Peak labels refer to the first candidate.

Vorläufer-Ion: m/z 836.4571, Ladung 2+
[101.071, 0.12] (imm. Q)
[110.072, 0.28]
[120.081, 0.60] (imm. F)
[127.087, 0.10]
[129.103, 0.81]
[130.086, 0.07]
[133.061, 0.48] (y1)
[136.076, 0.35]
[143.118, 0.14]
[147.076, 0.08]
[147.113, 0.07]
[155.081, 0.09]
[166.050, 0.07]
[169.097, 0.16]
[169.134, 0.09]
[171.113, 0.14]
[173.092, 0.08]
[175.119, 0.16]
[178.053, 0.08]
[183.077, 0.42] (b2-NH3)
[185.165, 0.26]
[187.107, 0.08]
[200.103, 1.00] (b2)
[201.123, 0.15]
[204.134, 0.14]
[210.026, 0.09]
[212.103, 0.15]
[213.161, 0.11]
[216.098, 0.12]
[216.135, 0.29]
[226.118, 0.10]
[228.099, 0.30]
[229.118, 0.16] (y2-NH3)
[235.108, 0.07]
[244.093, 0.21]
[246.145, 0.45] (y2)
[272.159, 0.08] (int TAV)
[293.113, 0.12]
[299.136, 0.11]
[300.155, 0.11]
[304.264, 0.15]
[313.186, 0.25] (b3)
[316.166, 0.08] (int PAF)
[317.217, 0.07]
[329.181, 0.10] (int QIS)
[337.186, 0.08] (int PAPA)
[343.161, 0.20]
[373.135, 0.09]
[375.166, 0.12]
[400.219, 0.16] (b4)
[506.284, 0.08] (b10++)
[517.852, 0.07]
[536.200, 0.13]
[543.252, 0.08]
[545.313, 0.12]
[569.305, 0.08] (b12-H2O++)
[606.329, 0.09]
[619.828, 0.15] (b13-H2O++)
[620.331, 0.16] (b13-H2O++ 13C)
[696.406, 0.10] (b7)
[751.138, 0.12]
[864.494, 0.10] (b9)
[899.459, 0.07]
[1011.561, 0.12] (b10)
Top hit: AQISKPAPAFSGTAVIN (confident)
PTMs: none | Formula: C75H122N20O23 | Theoretical neutral mass: 1670.8992 Da | Precursor mass error: +0.3 ppm | Bonds covered: 8 of 16 | Specificity: one end was not made by the enzyme | Stretches of unproven order: A1-Q2, K5-A7, P8-A9, S11-V15

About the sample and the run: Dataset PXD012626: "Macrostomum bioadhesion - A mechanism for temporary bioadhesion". Derived from Macrostomum lignano. The sample: strain: DV1. Enzyme used for proteolysis: trypsin. Run on Q Exactive, fragmented with HCD.